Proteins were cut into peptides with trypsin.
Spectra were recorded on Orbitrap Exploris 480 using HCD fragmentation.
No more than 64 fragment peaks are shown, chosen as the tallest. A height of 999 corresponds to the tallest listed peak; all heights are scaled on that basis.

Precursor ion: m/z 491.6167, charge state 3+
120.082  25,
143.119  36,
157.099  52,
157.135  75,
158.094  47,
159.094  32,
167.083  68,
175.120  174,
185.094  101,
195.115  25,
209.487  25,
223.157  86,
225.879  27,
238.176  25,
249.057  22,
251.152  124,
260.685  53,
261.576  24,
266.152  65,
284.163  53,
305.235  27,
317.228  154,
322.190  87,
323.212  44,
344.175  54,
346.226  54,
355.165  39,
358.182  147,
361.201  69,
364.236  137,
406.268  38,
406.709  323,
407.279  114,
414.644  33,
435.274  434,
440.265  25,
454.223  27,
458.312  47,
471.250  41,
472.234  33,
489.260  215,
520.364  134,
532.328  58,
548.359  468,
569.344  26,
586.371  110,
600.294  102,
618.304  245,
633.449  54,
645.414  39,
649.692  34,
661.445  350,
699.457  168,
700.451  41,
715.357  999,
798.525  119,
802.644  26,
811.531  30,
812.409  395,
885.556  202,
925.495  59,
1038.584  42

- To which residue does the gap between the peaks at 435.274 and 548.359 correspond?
  That is a gap of 113.085, so it matches leucine or isoleucine (L/I) (residue mass 113.084).

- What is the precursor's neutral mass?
  The neutral mass is 1471.828 Da, from (m/z − 1.00728) × 3.

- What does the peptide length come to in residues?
  Its length is 12 residues.

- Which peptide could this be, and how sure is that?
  {"LALHILPPEQWR": "98%"}

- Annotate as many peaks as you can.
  {"a2": 157.135, "y1-NH3": 158.094, "immonium W": 159.094, "y1": 175.120, "int. PP": 195.115, "int. LH-CO": 223.157, "int. LH": 251.152, "int. ALH": 322.190, "y2-NH3": 344.175, "int. PEQ": 355.165, "y5++": 358.182, "y2": 361.201, "int. LHI": 364.236, "y6++": 406.709, "a4": 407.279, "b4": 435.274, "y3-H2O": 471.250, "y3-NH3": 472.234, "y3": 489.260, "a5": 520.364, "b5": 548.359, "y4-H2O": 600.294, "y4": 618.304, "a6": 633.449, "b6": 661.445, "y5": 715.357, "y6": 812.409, "y7": 925.495, "y8": 1038.584}